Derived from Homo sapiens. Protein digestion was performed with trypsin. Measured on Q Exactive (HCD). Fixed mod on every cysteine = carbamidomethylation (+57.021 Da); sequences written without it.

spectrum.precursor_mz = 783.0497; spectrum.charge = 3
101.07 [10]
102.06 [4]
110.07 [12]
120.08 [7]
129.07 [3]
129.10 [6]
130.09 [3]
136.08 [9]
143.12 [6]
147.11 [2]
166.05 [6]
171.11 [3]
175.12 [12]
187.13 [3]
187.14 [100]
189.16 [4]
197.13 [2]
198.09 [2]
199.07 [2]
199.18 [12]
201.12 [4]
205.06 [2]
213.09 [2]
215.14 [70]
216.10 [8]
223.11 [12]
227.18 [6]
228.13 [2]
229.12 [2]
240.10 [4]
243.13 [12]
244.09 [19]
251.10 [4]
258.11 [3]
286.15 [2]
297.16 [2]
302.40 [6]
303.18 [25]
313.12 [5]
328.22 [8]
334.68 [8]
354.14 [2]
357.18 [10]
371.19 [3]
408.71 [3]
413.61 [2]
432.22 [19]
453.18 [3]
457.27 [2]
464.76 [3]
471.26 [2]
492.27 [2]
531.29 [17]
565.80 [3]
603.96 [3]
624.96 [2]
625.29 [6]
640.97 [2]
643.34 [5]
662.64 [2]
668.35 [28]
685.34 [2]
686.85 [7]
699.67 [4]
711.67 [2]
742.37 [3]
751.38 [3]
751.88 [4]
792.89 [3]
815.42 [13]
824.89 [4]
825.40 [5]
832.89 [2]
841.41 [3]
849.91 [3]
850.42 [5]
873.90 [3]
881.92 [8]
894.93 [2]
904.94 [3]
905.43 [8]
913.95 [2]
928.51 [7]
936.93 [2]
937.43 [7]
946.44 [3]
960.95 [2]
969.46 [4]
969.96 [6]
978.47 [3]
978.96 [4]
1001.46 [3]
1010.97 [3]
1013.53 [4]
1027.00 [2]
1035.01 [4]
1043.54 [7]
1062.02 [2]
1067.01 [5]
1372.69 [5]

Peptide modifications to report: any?
Yes, the peptide bears oxidation on M7 and a diglycine remnant of ubiquitin on K10.

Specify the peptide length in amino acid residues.
Residues: 18.

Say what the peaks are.
175.12 = y1, 303.18 = y2, 432.22 = y3, 531.29 = y4, 668.35 = y5, 334.68 = y5 2+, 815.42 = y6, 928.51 = y7, 464.76 = y7 2+, 1043.54 = y8, 643.34 = y9 2+, 1372.69 = y10, 686.85 = y10 2+, 751.38 = y11 2+, 824.89 = y12 2+, 881.92 = y13 2+, 1067.01 = y16 2+, 711.67 = y16 3+, 215.14 = b2, 328.22 = b3, 457.27 = b4, 286.15 = y2-NH3, 742.37 = y11-H2O 2+, 792.89 = y12-CH4SO 2+, 849.91 = y13-CH4SO 2+, 936.93 = y14-H2O 2+, 937.43 = y14-NH3 2+, 1001.46 = y15-H2O 2+, 1035.01 = y16-CH4SO 2+, 197.13 = b2-H2O, 187.14 = a2, 199.18 = LL-CO internal, 201.12 = DL-CO internal, 227.18 = LL internal, 229.12 = DL internal, 240.10 = EQ-H2O internal, 243.13 = LE internal, 258.11 = EQ internal, 357.18 = VEQ internal, 371.19 = LEQ internal, 471.26 = K[+114.0429]DL internal, 101.07 = immonium Q, 102.06 = immonium E, 110.07 = immonium H, 120.08 = immonium F, 751.88 = y11 2+ iso1, 825.40 = y12 2+ iso1, 850.42 = y13-CH4SO 2+ iso1

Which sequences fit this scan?
TLLEQNM[+15.9949]ESK[+114.0429]DLFHVEQR
Match probability: 99%
Other contenders: none